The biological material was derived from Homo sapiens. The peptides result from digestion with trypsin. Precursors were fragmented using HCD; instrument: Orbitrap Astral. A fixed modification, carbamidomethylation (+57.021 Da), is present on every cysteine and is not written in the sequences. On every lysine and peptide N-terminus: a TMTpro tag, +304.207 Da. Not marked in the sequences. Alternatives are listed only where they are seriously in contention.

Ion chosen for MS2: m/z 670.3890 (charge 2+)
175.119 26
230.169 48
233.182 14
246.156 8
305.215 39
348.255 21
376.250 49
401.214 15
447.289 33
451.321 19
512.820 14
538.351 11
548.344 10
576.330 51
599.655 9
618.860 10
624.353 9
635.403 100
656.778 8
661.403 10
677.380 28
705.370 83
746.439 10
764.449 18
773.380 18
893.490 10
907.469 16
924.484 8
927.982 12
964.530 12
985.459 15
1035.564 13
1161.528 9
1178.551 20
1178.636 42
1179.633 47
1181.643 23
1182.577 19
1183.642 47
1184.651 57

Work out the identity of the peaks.
305.215,cleaved tag
348.255,a1
376.250,b1
447.289,b2
451.321,y1
538.351,y2
548.344,a3
576.330,b3
635.403,y3
677.380,a4
705.370,b4
746.439,y4-H2O
764.449,y4
893.490,y5
964.530,y6

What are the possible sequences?
AAEEPSK
How sure: 0.99

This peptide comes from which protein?
Myristoylated alanine-rich C-kinase substrate (MARCKS, P29966), residues 257 to 263.

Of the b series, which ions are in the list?
b1, b2, b3 and b4.

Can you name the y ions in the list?
y1, y2, y3, y4, y5 and y6.

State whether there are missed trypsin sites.
No missed sites.